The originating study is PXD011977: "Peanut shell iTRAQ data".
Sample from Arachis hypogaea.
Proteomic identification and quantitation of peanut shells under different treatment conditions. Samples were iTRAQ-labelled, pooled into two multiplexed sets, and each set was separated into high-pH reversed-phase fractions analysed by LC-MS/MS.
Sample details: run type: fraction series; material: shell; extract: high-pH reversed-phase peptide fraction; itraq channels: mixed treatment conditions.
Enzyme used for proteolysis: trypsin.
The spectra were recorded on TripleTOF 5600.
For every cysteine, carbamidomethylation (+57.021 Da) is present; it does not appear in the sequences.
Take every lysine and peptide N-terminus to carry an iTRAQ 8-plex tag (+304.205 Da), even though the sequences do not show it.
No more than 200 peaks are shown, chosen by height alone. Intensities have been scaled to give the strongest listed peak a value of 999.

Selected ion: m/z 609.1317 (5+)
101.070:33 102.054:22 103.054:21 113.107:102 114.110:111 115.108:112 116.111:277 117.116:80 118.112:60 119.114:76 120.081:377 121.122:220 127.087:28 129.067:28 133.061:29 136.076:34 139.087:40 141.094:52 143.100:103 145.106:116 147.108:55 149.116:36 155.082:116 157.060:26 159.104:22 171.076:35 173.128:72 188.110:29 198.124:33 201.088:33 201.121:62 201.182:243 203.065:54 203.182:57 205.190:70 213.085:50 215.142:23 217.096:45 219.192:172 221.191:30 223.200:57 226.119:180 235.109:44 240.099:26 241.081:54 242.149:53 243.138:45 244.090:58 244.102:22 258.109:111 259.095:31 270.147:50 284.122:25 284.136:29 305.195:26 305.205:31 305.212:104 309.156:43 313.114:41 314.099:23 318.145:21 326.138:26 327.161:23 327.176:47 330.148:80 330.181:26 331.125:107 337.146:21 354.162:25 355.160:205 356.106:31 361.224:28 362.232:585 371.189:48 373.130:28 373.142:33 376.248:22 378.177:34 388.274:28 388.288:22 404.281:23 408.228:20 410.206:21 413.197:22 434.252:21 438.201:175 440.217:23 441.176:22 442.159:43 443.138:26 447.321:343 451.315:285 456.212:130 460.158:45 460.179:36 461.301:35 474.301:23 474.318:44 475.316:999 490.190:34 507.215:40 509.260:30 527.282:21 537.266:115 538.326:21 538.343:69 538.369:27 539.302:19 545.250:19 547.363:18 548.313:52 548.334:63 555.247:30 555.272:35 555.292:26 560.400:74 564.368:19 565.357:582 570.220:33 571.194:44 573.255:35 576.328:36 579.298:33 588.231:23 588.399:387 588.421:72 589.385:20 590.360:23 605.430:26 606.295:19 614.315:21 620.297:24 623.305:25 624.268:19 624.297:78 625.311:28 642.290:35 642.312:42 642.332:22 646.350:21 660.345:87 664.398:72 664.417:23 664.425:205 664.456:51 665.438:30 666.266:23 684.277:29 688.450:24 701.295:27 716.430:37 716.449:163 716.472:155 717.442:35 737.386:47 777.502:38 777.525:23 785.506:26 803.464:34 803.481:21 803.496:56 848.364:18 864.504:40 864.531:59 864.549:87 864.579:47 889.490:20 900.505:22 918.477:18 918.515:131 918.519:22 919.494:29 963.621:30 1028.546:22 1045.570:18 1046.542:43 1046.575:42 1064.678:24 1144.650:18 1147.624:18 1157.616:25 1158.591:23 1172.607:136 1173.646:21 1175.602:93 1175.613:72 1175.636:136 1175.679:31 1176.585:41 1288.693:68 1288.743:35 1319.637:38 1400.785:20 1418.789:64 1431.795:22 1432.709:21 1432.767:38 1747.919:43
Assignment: GLLQSDQELFSTPGAETVSIVNK, 99%
Elemental formula: C120[13C]14H221N33[15N]2O44; Monoisotopic mass: 3040.6542 Da; Share of listed intensity explained: 51%; Bond coverage: 16 of 22; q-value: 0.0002; Observed mass: 3040.622 Da; Residues whose order the peaks leave open: F10-T12, P13-T17
Peak assignments:
- 101.070: imm(Q)
- 102.054: imm(E)
- 113.107: tag reporter
- 114.110: tag reporter
- 115.108: tag reporter
- 116.111: tag reporter
- 117.116: tag reporter
- 118.112: tag reporter
- 119.114: tag reporter
- 121.122: tag reporter
- 127.087: internal-PG-CO
- 155.082: internal-PG
- 173.128: internal-TV-CO
- 201.121: internal-TV
- 203.065: internal-SD
- 226.119: internal-PGA
- 242.149: internal-LQ
- 244.090: internal-DQ
- 305.212: intact tag
- 313.114: internal-QSD-H2O
- 327.161: internal-TPGA
- 331.125: internal-QSD
- 355.160: internal-PGAE
- 362.232: b1+
- 371.189: internal-QEL
- 373.130: internal-DQE
- 447.321: a2+
- 451.315: y1+
- 475.316: b2+
- 548.334: y2-NH3+
- 555.272: internal-PGAETV
- 560.400: a3+
- 565.357: y2+
- 588.399: b3+
- 664.425: y3+
- 716.449: b4+
- 777.502: y4+
- 803.496: b5+
- 864.549: y5+
- 900.505: b6-H2O+
- 918.515: b6+
- 963.621: y6+
- 1028.546: b7-H2O+
- 1046.575: b7+
- 1147.624: a8+
- 1157.616: b8-H2O+
- 1158.591: b8-NH3+
- 1175.613: b8+
- 1175.679: y8-H2O+
- 1288.693: b9+
- 1400.785: y11-H2O+
- 1418.789: y11+